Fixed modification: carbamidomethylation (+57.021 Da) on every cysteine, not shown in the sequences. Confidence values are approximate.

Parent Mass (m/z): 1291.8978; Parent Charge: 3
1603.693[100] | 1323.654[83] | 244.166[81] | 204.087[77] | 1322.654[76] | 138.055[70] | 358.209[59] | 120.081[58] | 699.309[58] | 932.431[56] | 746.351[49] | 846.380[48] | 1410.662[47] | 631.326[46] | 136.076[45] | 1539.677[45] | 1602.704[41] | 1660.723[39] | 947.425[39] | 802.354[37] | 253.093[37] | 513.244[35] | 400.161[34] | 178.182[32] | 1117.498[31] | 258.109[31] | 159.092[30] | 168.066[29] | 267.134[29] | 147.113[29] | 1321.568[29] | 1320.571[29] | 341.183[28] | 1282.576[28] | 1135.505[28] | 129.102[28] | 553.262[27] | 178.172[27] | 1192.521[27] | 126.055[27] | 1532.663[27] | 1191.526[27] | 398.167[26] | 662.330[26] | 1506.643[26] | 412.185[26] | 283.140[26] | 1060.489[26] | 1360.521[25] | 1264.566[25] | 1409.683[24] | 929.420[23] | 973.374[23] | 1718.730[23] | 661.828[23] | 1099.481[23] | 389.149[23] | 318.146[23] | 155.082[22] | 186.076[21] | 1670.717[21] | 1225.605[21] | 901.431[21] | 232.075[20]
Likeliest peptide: HDFIGEFTSTFQEMQEGTANPGQEMQWDCINPK via the M+1 peak [low]; alternatively HDFIGEFTSTFQEMQEGTANPGQ(+0.98)EMQWDCINPK [very low]
A deamidated peptide is hard to tell from a heavier isotope of the unmodified one.
Annotation, assuming the first:
m/z 147.11: y1
m/z 244.17: y2
m/z 358.21: y3
m/z 631.33: y5
m/z 746.35: y6
m/z 932.43: y7
m/z 1060.49: y8
m/z 1191.53: y9
m/z 1320.57: y10
m/z 1602.70: y13
m/z 253.09: b2
m/z 400.16: b3
m/z 513.24: b4
m/z 699.31: b6
m/z 846.38: b7
m/z 947.43: b8
m/z 1135.51: b10
m/z 1282.58: b11
m/z 1539.68: b13
m/z 1670.72: b14
m/z 129.10: y1-H2O
m/z 341.18: y3-NH3
m/z 929.42: b8-H2O
m/z 1117.50: b10-H2O
m/z 1264.57: b11-H2O
m/z 155.08: internal PG
m/z 258.11: internal QE
m/z 283.14: internal ANP
m/z 389.15: internal QEM
m/z 412.19: internal PGQE
m/z 120.08: imm(F)
m/z 159.09: imm(W)
m/z 1192.52: y9 isotope
m/z 1321.57: y10 isotope

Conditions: Sample details: organism: Mus musculus; material: brain; treatment: untreated; extract: MAX glycopeptide enrichment. Cleavage enzyme: trypsin. MS instrument: Orbitrap Fusion Lumos | fragmentation: HCD.